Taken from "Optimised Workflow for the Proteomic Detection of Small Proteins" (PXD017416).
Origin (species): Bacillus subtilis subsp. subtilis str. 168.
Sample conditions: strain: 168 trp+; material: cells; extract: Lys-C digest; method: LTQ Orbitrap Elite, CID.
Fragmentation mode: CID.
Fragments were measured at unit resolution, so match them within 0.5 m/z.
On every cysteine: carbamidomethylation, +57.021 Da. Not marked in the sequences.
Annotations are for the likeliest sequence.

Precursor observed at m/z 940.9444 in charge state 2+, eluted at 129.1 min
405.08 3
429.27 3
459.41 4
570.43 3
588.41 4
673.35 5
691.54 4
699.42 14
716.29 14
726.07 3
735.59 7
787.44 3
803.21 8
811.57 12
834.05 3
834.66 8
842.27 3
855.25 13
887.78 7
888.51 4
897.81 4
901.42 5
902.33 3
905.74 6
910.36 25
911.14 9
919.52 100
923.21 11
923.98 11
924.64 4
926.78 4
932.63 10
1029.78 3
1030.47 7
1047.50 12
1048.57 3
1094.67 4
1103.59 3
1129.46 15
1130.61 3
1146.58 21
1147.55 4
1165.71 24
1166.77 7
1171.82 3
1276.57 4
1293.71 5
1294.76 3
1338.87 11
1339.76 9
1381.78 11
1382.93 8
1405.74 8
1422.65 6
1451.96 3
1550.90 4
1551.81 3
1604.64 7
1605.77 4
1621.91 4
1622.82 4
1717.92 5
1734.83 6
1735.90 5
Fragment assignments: 588.41 y5; 735.59 y6 +F; 834.66 y7 +V; 1094.67 y9 +ME; 1165.71 y10 +A; 1451.96 y13 +GND; 855.25 y15(2+) +RT; 716.29 b6; 787.44 b7 +A; 1047.50 b9 +ME; 1146.58 b10 +V; 1293.71 b11 +F; 1422.65 b12 +E; 1550.90 b13 +Q; 1621.91 b14 +A; 811.57 b14(2+); 1734.83 b15 +L; 570.43 y5-H2O; 699.42 b6-NH3; 901.42 b8-NH3; 1030.47 b9-NH3; 1129.46 b10-NH3; 1276.57 b11-NH3; 1405.74 b12-NH3; 1604.64 b14-NH3; 1717.92 b15-NH3; 902.33 b8-NH3 iso1; 1048.57 b9 iso1; 1130.61 b10-NH3 iso1; 1166.77 y10 iso1; 1294.76 b11 iso1; 1551.81 b13 iso1; 1605.77 b14-NH3 iso1; 1622.82 b14 iso1; 1735.90 b15 iso1
Sequences that fit:
  [Carbamyl]-ERTGNDAMEVFEQALK | 0.85
Modified residues: carbamylation on the N-terminus | Elemental formula: C78H125N23O29S | Theoretical neutral mass: 1879.8734 Da | Error: +0.4 ppm | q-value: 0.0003 | Protein match: Small ribosomal subunit protein uS7 (rpsG, P21469) | Taxon: Bacillus subtilis | Precursor neutral mass: 1879.874 Da